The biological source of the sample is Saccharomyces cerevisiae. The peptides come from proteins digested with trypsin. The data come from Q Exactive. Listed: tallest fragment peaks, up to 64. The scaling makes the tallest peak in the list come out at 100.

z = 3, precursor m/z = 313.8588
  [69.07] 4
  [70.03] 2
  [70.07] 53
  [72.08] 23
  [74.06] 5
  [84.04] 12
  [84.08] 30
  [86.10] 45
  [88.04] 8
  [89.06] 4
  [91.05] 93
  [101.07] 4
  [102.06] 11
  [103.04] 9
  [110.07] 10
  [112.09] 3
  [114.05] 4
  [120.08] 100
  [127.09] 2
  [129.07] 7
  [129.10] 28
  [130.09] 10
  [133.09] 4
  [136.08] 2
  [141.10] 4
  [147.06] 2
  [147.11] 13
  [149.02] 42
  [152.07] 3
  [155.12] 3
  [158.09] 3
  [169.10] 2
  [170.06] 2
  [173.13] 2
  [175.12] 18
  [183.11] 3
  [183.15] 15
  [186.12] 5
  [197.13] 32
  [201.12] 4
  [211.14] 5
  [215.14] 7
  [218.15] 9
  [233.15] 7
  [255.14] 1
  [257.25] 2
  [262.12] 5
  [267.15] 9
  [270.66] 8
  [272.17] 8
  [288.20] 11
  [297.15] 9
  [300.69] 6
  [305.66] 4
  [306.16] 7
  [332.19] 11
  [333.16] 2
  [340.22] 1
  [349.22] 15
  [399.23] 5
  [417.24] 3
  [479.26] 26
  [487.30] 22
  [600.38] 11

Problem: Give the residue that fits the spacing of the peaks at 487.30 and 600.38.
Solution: It works out to 113.08, which fits leucine or isoleucine (L/I) (residue mass 113.08).

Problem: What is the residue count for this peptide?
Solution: The peptide has 8 residues.

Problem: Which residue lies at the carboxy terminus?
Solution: R, arginine.

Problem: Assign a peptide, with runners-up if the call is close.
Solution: EIPLSKPR
Chance of being right: 99%

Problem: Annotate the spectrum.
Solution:
70.07,Imm-P
84.04,Imm-E-H2O
84.08,Imm-K-NH3
86.10,Imm-L/I
102.06,a1
112.09,Imm-R-NH3
158.09,y1-NH3
175.12,y1
215.14,a2
233.15,y6 3+
255.14,y2-NH3
272.17,y2
300.69,y5 2+
340.22,y6-H2O 2+
349.22,y6 2+
487.30,y4
600.38,y5